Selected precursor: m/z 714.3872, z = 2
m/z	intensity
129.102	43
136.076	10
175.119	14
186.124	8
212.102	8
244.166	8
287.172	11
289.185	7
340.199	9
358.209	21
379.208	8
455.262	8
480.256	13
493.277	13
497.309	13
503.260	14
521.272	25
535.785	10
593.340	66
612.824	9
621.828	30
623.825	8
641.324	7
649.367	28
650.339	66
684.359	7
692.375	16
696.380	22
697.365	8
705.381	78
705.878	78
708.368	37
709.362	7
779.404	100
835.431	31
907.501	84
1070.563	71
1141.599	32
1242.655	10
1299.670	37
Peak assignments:
175.119 → y1 +R
379.208 → y3 +FG
480.256 → y4 +T
593.340 → y5 +L
708.368 → y6 +D
779.404 → y7 +A
907.501 → y8 +K
1070.563 → y9 +Y
535.785 → y9^2+
1141.599 → y10 +A
1242.655 → y11 +T
621.828 → y11^2+
1299.670 → y12 +G
650.339 → y12^2+
186.124 → b2 +KG
287.172 → b3 +T
358.209 → b4 +A
521.272 → b5 +Y
649.367 → b6 +K
835.431 → b8 +AD
612.824 → y11-18^2+
340.199 → b4-18
503.260 → b5-18
493.277 → a5
705.381 → parent-18^2+
705.878 → parent-17^2+
136.076 → imm(Y)
Candidate: KGTAYKADLTFGR
Probability correct: 99%
Precursor mass error: +2.1 ppm; Bond coverage: 11 of 12; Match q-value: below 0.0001; Source protein: Peptidase S1 and S6 chymotrypsin/Hap (Amuc_0176, B2ULX6); Location: 306-318; Taxon: Akkermansia muciniphila; Measured neutral mass: 1426.760 Da

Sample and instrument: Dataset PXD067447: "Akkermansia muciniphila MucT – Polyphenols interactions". The sample was taken from Akkermansia muciniphila ATCC BAA-835. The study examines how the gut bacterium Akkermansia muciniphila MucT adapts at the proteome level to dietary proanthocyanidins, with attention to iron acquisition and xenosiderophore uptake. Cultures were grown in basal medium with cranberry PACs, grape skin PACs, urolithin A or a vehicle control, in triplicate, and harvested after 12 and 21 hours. The sample: strain: MucT (ATCC BAA-835); material: cells; medium: basal medium; treatment: vehicle control; time: 12 h. Protease for the digest: trypsin. Setup: Orbitrap Exploris 480, HCD.